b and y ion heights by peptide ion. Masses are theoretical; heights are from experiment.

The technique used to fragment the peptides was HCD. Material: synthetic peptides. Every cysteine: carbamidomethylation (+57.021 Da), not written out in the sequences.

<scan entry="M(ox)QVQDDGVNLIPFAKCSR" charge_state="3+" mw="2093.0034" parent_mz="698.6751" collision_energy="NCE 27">
<mz_values>276.101 375.170 384.695 422.182 433.221 489.763 503.228 546.305 550.277 603.327 618.255 621.314 681.372 733.282 738.885 768.382 790.304 796.398 860.428 865.435 889.372 909.962 973.991 978.519 1003.415 1091.603 1116.499 1205.646</mz_values>
<intensity_values>240 200 10 40 400 50 40 10 20 40 20 40 60 20 60 30 50 100 220 1000 50 210 20 60 130 20 70 30</intensity_values>
<assignment>"b2" "b3" "y6^2" "y3" "y7^2" "y8^2" "b4" "y9^2" "y4" "y10^2" "b5" "y5" "y12^2" "b6" "y13^2" "y6" "b7" "y14^2" "y15^2" "y7" "b8" "y16^2" "y17^2" "y8" "b9" "y9" "b10" "y10"</assignment>
</scan>

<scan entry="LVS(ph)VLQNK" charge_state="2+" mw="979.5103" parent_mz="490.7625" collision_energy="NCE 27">
<mz_values>147.113 213.160 261.156 380.158 389.214 434.220 479.227 502.298 592.311 601.367 720.369 768.365 867.434</mz_values>
<intensity_values>40 470 190 130 180 120 20 420 20 180 10 1000 110</intensity_values>
<assignment>"y1" "b2" "y2" "b3" "y3" "y7^2" "b4" "y4" "b5" "y5" "b6" "y6" "y7"</assignment>
</scan>

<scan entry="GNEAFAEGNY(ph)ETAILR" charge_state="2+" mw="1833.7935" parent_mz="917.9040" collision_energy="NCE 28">
<mz_values>172.072 175.119 288.203 301.114 372.151 401.287 472.324 519.220 558.758 573.372 590.257 623.279 658.798 702.414 719.299 732.332 945.444 1059.487 1116.509 1245.551 1316.588 1463.657 1534.694</mz_values>
<intensity_values>150 80 170 200 210 100 60 90 30 100 80 40 70 80 60 100 110 120 1000 310 720 360 80</intensity_values>
<assignment>"b2" "y1" "y2" "b3" "b4" "y3" "y4" "b5" "y9^2" "y5" "b6" "y10^2" "y11^2" "y6" "b7" "y12^2" "y7" "y8" "y9" "y10" "y11" "y12" "y13"</assignment>
</scan>

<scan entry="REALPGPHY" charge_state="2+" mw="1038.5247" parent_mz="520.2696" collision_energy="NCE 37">
<mz_values>284.166 312.677 319.140 357.188 361.203 429.733 470.272 473.214 567.325 570.267 624.346 721.399 858.458 883.431</mz_values>
<intensity_values>30 40 100 30 50 60 240 20 20 80 1000 80 10 10</intensity_values>
<assignment>"b5^2" "b6^2" "y2" "b3" "b7^2" "b8^2" "b4" "y4" "b5" "y5" "b6" "b7" "b8" "y8"</assignment>
</scan>

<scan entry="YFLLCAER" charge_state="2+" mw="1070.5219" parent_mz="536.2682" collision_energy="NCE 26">
<mz_values>175.119 304.162 311.139 375.199 381.202 424.223 454.737 535.229 537.307 648.313 761.397 908.466</mz_values>
<intensity_values>30 20 500 60 60 180 30 380 10 530 1000 170</intensity_values>
<assignment>"y1" "y2" "b2" "y3" "y6^2" "b3" "y7^2" "y4" "b4" "y5" "y6" "y7"</assignment>
</scan>

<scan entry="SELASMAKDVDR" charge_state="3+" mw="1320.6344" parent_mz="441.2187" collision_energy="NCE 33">
<mz_values>175.119 217.082 290.146 316.672 330.166 352.190 389.214 401.203 417.711 461.227 488.235 496.745 504.241 553.287 617.808 632.336 703.373 818.408 834.414 921.446 992.483</mz_values>
<intensity_values>570 920 50 110 50 220 440 20 300 930 60 960 710 570 30 690 1000 30 310 570 150</intensity_values>
<assignment>"y1" "b2" "y2" "y5^2" "b3" "y6^2" "y3" "b4" "y7^2" "y8^2" "b5" "y9^2" "y4" "y10^2" "y11^2" "y5" "y6" "b8" "y7" "y8" "y9"</assignment>
</scan>